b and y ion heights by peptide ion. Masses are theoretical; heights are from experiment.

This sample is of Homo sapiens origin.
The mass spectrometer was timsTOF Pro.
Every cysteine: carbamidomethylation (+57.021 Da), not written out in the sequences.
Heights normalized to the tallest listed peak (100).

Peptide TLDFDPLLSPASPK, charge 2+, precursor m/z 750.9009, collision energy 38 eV
330.166 72 b3
586.320 100 y6
592.261 62 b5
802.398 56 b7
812.488 15 y8
909.540 72 y9
1024.567 56 y10

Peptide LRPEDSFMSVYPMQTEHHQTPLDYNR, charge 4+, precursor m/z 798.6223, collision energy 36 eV
423.211 91 b7^2
452.225 39 y3
755.855 96 y12^2
777.360 67 b13^2
777.389 35 y6
819.885 99 y13^2
845.415 87 b7
878.437 43 y7
933.931 95 y15^2
976.456 36 b8
1015.463 100 y16^2
1063.488 64 b9
1143.554 68 y9
1162.556 59 b10

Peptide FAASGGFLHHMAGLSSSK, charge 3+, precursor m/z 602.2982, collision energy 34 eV
408.209 60 y4
521.293 32 y5
527.759 64 y10^2
584.301 45 y11^2
649.352 49 y7
657.835 45 y12^2
714.856 100 y14^2
758.372 47 y15^2
780.392 28 y8
793.891 72 y16^2
829.409 52 y17^2
829.891 27 b17^2
917.451 42 y9
1054.510 11 y10

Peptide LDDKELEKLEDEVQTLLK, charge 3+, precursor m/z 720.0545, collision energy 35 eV
260.197 77 y2
344.145 50 b3
373.281 52 y3
486.256 55 b8^2
542.798 26 b9^2
601.283 16 b5
607.319 57 b10^2
658.377 50 y11^2
664.833 44 b11^2
701.456 25 y6
714.367 38 b6
722.898 38 y12^2
729.354 81 b12^2
830.498 36 y7
843.409 60 b7
843.962 41 y14^2
893.441 100 b15^2
908.009 57 y15^2
945.525 55 y8
949.983 47 b16^2
971.504 72 b8
1006.525 50 b17^2
1074.568 55 y9
1084.589 7 b9
1187.652 35 y10

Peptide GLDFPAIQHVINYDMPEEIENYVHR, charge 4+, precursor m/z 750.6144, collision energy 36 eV
286.140 78 b3
411.246 49 y3
574.310 77 y4
643.312 67 y10^2
688.353 49 y5
708.832 53 y11^2
766.346 100 y12^2
817.395 67 y6
847.878 8 y13^2
904.899 38 y14^2
930.479 79 y7
1059.522 77 y8
1079.505 75 y17^2
1285.617 32 y10

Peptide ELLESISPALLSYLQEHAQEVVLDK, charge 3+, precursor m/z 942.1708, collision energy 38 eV
243.134 67 b2
356.218 100 b3
375.224 54 y3
485.261 43 b4
572.293 79 b5
685.377 48 b6
704.875 35 y12^2
772.409 57 b7
830.462 34 y7
886.465 88 y15^2
940.499 60 b9
978.525 59 y17^2
1027.052 68 y18^2
1038.558 26 y9
1070.568 90 y19^2
1127.110 67 y20^2
1170.626 98 y21^2
1235.147 68 y22^2
1295.659 21 y11

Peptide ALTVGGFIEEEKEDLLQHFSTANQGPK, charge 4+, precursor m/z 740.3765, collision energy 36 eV
286.176 53 b3
543.770 65 y10^2
715.373 44 y7
720.883 73 y13^2
802.405 77 y8
906.966 100 y16^2
949.474 40 y9
971.487 60 y17^2
1036.008 86 y18^2
1086.533 23 y10
1100.529 66 y19^2
1157.072 54 y20^2
1259.116 90 y22^2
1287.627 92 y23^2